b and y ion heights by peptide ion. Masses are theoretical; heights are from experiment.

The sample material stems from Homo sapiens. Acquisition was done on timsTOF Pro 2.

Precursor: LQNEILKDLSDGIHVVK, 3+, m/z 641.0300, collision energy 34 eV
	345.250=0.274 y3
	356.193=0.239 b3
	427.740=0.439 y8++
	477.766=0.290 b8++
	482.309=0.573 y4
	484.282=0.554 y9++
	485.235=0.226 b4
	605.843=1.000 y11++
	652.414=0.274 y6
	662.385=0.420 y12++
	711.404=0.331 b6
	718.927=0.468 y13++
	767.441=0.787 y7
	783.448=0.841 y14++
	788.920=0.309 b14++
	839.499=0.076 b7
	840.470=0.914 y15++
	854.473=0.315 y8
	887.989=0.475 b16++
	904.499=0.484 y16++
	954.525=0.344 b8
	1067.609=0.283 b9
	1082.584=0.210 y10
	1210.679=0.210 y11
	1323.763=0.175 y12
	1439.774=0.150 b13

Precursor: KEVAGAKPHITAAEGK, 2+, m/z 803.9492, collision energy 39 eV
	333.177=0.578 y3
	404.214=1.000 y4
	475.251=0.422 y5
	576.299=0.566 y6
	684.404=0.313 b7
	923.495=0.247 y9
	1031.600=0.650 b10
	1179.648=0.500 y12
	1250.685=0.229 y13
	1349.754=0.066 y14

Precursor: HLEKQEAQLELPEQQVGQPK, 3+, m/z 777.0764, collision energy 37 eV
	244.166=0.770 y2
	372.224=0.113 y3
	482.746=0.181 b8++
	505.767=0.809 y9++
	508.288=0.108 b4
	528.314=0.593 y5
	539.288=1.000 b9++
	562.309=0.446 y10++
	603.809=0.897 b10++
	636.346=0.495 b5
	656.373=0.618 y6
	660.351=0.593 b11++
	765.389=0.588 b6
	784.431=0.534 y7
	836.426=0.436 b7
	901.458=0.446 b15++
	1010.527=0.995 y9
	1043.532=0.309 b18++
	1123.611=0.451 y10
	1206.611=0.338 b10
	1252.653=0.373 y11
	1319.695=0.652 b11